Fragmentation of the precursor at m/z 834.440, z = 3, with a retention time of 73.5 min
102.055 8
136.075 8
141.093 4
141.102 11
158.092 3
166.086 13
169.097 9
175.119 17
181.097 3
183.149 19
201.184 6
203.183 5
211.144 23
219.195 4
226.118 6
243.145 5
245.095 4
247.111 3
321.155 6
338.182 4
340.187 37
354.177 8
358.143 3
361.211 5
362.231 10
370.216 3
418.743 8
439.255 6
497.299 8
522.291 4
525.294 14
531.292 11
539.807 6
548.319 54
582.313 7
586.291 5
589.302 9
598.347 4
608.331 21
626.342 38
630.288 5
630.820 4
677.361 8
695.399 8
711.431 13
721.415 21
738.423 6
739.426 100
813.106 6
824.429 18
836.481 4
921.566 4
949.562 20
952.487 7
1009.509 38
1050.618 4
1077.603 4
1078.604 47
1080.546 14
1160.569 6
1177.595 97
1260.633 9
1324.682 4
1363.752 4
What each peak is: y1+ 175.119, y2+ 338.182, y4+ 548.319, y5+ 677.361, y6+ 824.429, y7+ 952.487, y8+ 1009.509, y9+ 1080.546, y10+ 1177.595, y10++ 589.302, b1+ 362.231, b2+ 525.294, b3+ 626.342, b4+ 739.426, b5+ 836.481, b6+ 949.562, b7+ 1078.604, y1-NH3+ 158.092, y2-NH3+ 321.155, y4-NH3+ 531.292, y10-NH3+ 1160.569, y11-CH4SO+ 1260.633, b3-H2O+ 608.331, b4-H2O+ 721.415, a2+ 497.299, a3+ 598.347, a4+ 711.431, a6+ 921.566, a7+ 1050.618, parent-CH4SO+++ 813.106, internal PA-CO 141.102, internal PA 169.097, internal LP-CO 183.149, internal LP 211.144, internal PAG 226.118, internal M(+15.99)P 245.095, internal VM(+15.99) 247.111, internal PLE 340.187, internal PAGQ 354.177, internal PLEV 439.255, internal PLEVM(+15.99) 586.291, internal PAGQFE 630.288, imm(E) 102.055, imm(Y) 136.075
Leading candidate: (+304.21)-GYTLPLEVM(+15.99)PAGQFEPLYR 0.99
Cleavages seen: 16 of 18; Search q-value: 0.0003; Precursor neutral mass: 2500.298 Da; Stretches of unproven order: V8-M9, P16-L17

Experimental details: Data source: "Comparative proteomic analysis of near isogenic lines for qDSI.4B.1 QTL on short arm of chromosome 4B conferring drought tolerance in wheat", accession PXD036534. organism=Triticum aestivum. Recorded for this sample: strain: near-isogenic line pair qDSI.4B.1-8; material: flag leaf; time: 7 days after anthesis; fraction: 8. For digestion, trypsin was used. The mass spectrometer was Q Exactive HF.